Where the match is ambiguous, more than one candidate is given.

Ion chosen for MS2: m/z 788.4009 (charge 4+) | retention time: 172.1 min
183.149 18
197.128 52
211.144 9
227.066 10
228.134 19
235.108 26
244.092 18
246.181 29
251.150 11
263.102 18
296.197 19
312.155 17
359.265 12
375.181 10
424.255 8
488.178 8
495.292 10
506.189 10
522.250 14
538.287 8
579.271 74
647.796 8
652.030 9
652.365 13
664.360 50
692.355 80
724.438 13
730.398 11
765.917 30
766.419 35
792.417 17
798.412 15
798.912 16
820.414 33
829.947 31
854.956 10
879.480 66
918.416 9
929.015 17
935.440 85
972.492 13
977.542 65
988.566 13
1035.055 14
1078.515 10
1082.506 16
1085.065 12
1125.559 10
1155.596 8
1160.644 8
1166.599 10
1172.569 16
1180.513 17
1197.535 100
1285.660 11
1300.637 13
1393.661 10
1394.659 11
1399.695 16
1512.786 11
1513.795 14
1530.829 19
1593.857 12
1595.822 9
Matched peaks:
197.128	int. PV
228.134	int. VQ
235.108	int. SF
244.092	int. QD
246.181	y2
263.102	int. DF
296.197	int. PVV
312.155	int. DPV
359.265	y3
375.181	b3
424.255	int. PVVQ
495.292	int. PVVQA
506.189	int. QDFD
522.250	b4
579.271	b5
647.796	b11^2
652.030	y17^3
652.365	y17^3 iso1
664.360	a6
692.355	b6
730.398	y12^2
765.917	y13^2
766.419	y13^2 iso1
792.417	a7
820.414	b7
829.947	y14^2
879.480	y15^2
918.416	b8-17
929.015	y16^2
935.440	b8
977.542	y17^2
1035.055	y18^2
1082.506	b9
1180.513	b10-17
1197.535	b10
1393.661	b12
1394.659	b12 iso1
1513.795	y13-17
1530.829	y13
Best hit: RMSFGIQDFDPVVQAEINRPQSFELVK 90%
Molecular formula: C141H220N38O42S
Monoisotopic mass: 3149.5968 Da
Precursor mass error: -7.1 ppm
Cleavages seen: 15 of 26
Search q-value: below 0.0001
Observed mass: 3149.574 Da

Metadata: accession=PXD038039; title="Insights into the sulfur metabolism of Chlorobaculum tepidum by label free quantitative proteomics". Sampled organism(s): Chlorobaculum tepidum TLS. Sample conditions: material: whole cell lysate; time: 20 hours post incubation. Cleavage enzyme: trypsin. Peptide fragmentation: HCD.